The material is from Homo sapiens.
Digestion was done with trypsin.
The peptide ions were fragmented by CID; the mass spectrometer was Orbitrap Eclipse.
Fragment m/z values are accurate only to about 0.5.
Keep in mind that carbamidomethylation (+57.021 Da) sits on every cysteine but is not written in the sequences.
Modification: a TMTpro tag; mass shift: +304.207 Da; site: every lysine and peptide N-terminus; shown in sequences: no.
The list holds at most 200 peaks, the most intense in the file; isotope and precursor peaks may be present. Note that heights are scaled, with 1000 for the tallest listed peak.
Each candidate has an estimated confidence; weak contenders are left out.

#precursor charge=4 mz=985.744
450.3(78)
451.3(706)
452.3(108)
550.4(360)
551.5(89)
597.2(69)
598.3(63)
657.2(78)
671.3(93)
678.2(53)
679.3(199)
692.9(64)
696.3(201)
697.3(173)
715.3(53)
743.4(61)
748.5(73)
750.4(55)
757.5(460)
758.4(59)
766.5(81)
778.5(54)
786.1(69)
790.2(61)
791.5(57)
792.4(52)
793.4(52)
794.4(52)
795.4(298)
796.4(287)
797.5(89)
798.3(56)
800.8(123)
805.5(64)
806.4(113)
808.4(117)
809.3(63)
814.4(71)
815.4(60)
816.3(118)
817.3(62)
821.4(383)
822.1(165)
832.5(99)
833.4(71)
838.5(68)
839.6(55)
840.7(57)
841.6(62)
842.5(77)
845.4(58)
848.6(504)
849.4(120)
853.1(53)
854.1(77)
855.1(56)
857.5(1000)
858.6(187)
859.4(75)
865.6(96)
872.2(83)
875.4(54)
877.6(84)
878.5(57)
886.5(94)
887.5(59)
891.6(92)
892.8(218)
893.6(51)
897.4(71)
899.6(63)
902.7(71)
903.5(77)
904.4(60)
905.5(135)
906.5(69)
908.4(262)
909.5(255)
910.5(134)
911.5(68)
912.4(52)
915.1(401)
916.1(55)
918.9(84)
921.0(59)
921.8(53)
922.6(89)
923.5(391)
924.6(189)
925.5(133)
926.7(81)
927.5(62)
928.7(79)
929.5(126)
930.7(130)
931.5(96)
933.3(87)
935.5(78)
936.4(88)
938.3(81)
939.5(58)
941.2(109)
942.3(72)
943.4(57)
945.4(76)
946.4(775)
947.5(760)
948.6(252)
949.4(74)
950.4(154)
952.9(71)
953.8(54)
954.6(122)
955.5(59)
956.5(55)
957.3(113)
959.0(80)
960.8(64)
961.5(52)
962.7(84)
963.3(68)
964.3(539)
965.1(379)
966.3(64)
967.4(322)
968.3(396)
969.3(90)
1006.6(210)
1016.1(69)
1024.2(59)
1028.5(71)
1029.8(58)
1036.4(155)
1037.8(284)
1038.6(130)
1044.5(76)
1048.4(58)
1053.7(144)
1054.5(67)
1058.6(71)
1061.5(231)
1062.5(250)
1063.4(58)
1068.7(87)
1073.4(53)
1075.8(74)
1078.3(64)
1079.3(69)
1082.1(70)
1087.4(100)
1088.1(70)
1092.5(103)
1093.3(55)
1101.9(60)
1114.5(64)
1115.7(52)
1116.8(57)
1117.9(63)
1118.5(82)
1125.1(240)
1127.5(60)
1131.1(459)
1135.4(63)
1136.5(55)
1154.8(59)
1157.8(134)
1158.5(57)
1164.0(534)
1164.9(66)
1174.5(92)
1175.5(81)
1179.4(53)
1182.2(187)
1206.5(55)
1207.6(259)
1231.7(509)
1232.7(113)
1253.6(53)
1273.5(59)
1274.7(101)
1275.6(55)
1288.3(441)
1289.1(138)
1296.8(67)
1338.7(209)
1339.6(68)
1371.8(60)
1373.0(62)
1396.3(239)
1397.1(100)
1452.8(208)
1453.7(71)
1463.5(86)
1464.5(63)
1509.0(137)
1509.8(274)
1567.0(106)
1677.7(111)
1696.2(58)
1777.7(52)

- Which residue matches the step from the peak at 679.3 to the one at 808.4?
  A residue mass of 129.0, that of glutamate (E), matches the observed gap of 129.1.

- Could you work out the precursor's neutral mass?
  3938.947 Da = 4 × (m/z − 1.00728).

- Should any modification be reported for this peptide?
  Yes - oxidation on M15.

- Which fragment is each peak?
  451.3 y1 +K | 550.4 y2 +V | 679.3 y3 +E | 808.4 y4 +E | 923.5 y5 +D | 1036.4 y6 +I | 936.4 y21³⁺ | 908.4 b5 | 757.5 b10²⁺ | 857.5 b12²⁺ +SI | 915.1 b13²⁺ +D | 964.3 b14²⁺ +V | 1182.2 b17²⁺ +M(ox)CQ | 1231.7 b18²⁺ +V | 1288.3 b19²⁺ +L | 1338.7 b20²⁺ +T | 1396.3 b21²⁺ +D | 1452.8 b22²⁺ +L | 1567.0 b24²⁺ +ID | 905.5 y5-H2O | 452.3 y1 M+1 | 551.5 y2 M+1 | 809.3 y4 M+1 | 924.6 y5 M+1

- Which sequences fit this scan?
  ITNDCPEHLESIDVM(ox)CQVLTDLIDEEVK - 0.99

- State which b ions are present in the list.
  b5, b10, b12, b13, b14, b17, b18, b19, b20, b21, b22 and b24.

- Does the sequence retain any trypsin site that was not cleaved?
  No site was missed.

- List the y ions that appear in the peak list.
  y1, y2, y3, y4, y5, y6 and y21.